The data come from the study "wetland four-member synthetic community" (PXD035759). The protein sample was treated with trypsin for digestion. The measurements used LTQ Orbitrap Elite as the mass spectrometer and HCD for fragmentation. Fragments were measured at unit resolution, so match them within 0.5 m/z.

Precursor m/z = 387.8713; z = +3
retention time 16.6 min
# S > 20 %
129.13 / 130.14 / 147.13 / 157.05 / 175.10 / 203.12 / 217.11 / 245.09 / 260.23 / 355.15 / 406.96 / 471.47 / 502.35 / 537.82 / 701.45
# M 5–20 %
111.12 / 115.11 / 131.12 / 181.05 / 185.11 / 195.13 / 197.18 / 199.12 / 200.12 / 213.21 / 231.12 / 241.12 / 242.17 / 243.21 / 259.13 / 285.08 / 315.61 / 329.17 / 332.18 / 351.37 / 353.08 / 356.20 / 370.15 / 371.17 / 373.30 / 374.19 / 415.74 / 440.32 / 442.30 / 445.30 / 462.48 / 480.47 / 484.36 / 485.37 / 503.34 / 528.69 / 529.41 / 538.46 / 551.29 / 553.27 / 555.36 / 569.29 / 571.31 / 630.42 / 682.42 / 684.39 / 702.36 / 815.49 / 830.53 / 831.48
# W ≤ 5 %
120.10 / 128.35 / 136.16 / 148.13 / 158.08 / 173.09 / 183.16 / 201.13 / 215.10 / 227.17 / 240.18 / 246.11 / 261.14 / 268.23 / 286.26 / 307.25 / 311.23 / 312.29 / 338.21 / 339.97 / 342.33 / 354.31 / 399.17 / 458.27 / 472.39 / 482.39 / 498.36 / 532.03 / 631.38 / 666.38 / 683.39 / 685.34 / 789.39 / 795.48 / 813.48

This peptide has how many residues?
It contains 10 residues.

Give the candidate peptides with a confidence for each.
SDEEAKELLK
Match confidence: 0.99

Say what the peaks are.
147.13 (y1), 260.23 (y2), 373.30 (y3), 502.35 (y4), 630.42 (y5), 701.45 (y6), 351.37 (y6 2+), 830.53 (y7), 415.74 (y7 2+), 480.47 (y8 2+), 537.82 (y9 2+), 203.12 (b2), 332.18 (b3), 789.39 (b7), 129.13 (y1-H2O), 242.17 (y2-H2O), 484.36 (y4-H2O), 406.96 (y7-H2O 2+), 471.47 (y8-H2O 2+), 185.11 (b2-H2O), 175.10 (a2), 503.34 (y4 iso1), 631.38 (y5 iso1), 702.36 (y6 iso1), 831.48 (y7 iso1)

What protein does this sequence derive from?
Large ribosomal subunit protein uL5 (rplE, B8I7Z1, Ruminiclostridium cellulolyticum), residues 162 to 171.

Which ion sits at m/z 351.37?
mz=351.37; ion=y6 2+; description=the last 6 residues (AKELLK), charge 2+

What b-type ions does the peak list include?
b2, b3 and b7.